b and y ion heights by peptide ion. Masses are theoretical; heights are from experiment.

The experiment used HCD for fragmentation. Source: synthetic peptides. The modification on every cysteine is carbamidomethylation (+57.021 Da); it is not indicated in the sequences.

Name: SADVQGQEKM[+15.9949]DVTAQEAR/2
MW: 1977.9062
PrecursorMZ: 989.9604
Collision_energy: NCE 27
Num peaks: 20
175.119 135 y(1)
246.156 243 y(2)
274.103 216 b(3)
375.199 216 y(3)
574.294 216 y(5)
675.342 297 y(6)
739.849 216 y(13) 2+
774.410 270 y(7)
803.878 243 y(14) 2+
853.412 999 y(15) 2+
889.437 189 y(8)
1036.473 351 y(9)
1164.568 270 y(10)
1205.510 216 b(11)
1293.610 189 y(11)
1304.579 189 b(12)
1405.626 135 b(13)
1478.690 486 y(13)
1606.749 216 y(14)
1733.765 162 b(16)

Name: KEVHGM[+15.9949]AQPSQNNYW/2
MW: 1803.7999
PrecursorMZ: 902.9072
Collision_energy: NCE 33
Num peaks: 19
205.097 280 y(1)
258.145 60 b(2)
357.213 160 b(3)
368.160 500 y(2)
449.216 110 b(8) 2+
494.272 500 b(4)
497.742 50 b(9) 2+
551.294 120 b(5)
605.288 70 b(11) 2+
662.309 200 b(12) 2+
698.329 150 b(6)
719.331 250 b(13) 2+
769.366 340 b(7)
800.862 140 b(14) 2+
897.425 999 b(8)
908.390 250 y(7)
1081.510 70 b(10)
1209.568 80 b(11)
1323.611 30 b(12)

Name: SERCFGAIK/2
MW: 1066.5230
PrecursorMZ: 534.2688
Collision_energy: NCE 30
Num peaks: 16
147.113 589 y(1)
217.082 30 b(2)
260.197 190 y(2)
331.234 30 y(3)
369.155 40 b(6) 2+
373.183 30 b(3)
388.255 40 y(4)
404.674 90 b(7) 2+
426.231 70 y(7) 2+
533.214 10 b(4)
535.324 20 y(5)
680.282 20 b(5)
695.354 40 y(6)
737.304 160 b(6)
808.341 999 b(7)
921.425 509 b(8)

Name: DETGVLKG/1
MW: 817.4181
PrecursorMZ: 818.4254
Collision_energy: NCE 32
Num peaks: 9
204.134 440 y(2)
245.077 240 b(2)
317.218 649 y(3)
346.124 130 b(3)
403.146 819 b(4)
473.308 130 y(5)
502.214 999 b(5)
574.356 200 y(6)
615.298 260 b(6)

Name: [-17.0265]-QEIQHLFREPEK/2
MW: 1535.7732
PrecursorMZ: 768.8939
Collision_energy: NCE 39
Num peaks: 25
147.113 400 y(1)
241.082 170 b(2)
276.155 210 y(2)
354.166 420 b(3)
373.208 729 y(3)
459.756 10 y(7) 2+
482.225 90 b(4)
502.251 90 y(4)
518.272 150 b(8) 2+
528.285 260 y(8) 2+
582.793 80 b(9) 2+
619.283 769 b(5)
631.320 160 b(10) 2+
648.857 20 y(10) 2+
658.352 360 y(5)
695.841 40 b(11) 2+
732.367 260 b(6)
805.420 989 y(6)
879.436 90 b(7)
918.504 999 y(7)
1035.537 140 b(8)
1055.563 669 y(8)
1164.580 90 b(9)
1183.622 140 y(9)
1390.675 30 b(11)

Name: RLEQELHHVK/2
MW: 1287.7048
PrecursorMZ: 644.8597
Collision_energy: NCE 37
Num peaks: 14
147.113 70 y(1)
246.181 90 y(2)
383.240 130 y(3)
399.235 40 b(3)
453.743 130 b(7) 2+
520.299 30 y(4)
522.273 260 b(8) 2+
527.294 20 b(4)
571.807 80 b(9) 2+
633.383 10 y(5)
656.336 180 b(5)
769.420 250 b(6)
906.479 999 b(7)
1043.538 60 b(8)

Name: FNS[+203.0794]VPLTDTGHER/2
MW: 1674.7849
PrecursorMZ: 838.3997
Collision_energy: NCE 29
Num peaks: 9
262.119 130 b(2)
513.254 200 y(9) 2+
562.788 40 y(10) 2+
599.290 90 y(5)
714.317 20 y(6)
815.364 50 y(7)
928.448 20 y(8)
1025.501 999 y(9)
1124.569 30 y(10)

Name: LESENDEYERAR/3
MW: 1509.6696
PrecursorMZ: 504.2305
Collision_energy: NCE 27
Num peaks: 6
243.134 120 b(2)
412.206 30 y(6) 2+
526.741 50 y(8) 2+
591.263 40 y(9) 2+
634.779 999 y(10) 2+
699.300 290 y(11) 2+

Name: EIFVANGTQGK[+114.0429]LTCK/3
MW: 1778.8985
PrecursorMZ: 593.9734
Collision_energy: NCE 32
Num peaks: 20
147.113 280 y(1)
243.134 430 b(2)
307.143 410 y(2)
390.202 120 b(3)
408.191 569 y(3)
474.750 50 y(7) 2+
521.275 460 y(4)
525.274 120 y(8) 2+
553.785 220 y(9) 2+
610.806 300 y(10) 2+
646.325 559 y(11) 2+
695.859 140 y(12) 2+
763.413 200 y(5)
769.393 120 y(13) 2+
820.435 999 y(6)
948.493 460 y(7)
1049.541 190 y(8)
1106.562 450 y(9)
1220.605 180 y(10)
1291.642 210 y(11)

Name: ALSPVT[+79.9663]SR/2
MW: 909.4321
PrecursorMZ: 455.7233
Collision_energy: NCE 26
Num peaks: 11
175.119 90 y(1)
185.128 679 b(2)
262.151 220 y(2)
272.160 260 b(3)
320.147 999 y(5) 2+
363.663 919 y(6) 2+
443.165 40 y(3)
542.233 110 y(4)
639.286 769 y(5)
726.318 869 y(6)
839.402 20 y(7)

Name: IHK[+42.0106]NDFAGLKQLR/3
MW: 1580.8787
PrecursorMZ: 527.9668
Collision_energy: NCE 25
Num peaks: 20
175.119 12 y(1)
251.150 226 b(2)
357.735 59 y(6) 2+
393.253 36 y(7) 2+
416.262 36 y(3)
421.256 71 b(3)
466.787 167 y(8) 2+
524.301 12 y(9) 2+
544.357 71 y(4)
581.322 155 y(10) 2+
650.326 83 b(5)
666.375 999 y(11) 2+
714.462 95 y(6)
734.905 119 y(12) 2+
785.499 48 y(7)
797.394 24 b(6)
868.431 12 b(7)
925.453 24 b(8)
932.568 12 y(8)
1038.537 12 b(9)

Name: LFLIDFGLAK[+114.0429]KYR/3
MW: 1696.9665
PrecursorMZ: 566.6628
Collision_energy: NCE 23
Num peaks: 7
261.160 240 b(2)
374.244 60 b(3)
548.817 40 y(8) 2+
606.330 130 y(9) 2+
662.872 300 y(10) 2+
719.414 999 y(11) 2+
792.948 170 y(12) 2+

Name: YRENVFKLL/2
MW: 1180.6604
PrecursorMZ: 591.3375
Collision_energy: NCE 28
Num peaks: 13
132.102 10 y(1)
245.186 200 y(2)
320.172 10 b(2)
331.666 10 b(5) 2+
373.281 80 y(3)
469.248 70 b(7) 2+
520.349 20 y(4)
525.790 999 b(8) 2+
563.257 40 b(4)
662.326 300 b(5)
809.394 869 b(6)
937.489 549 b(7)
1050.573 20 b(8)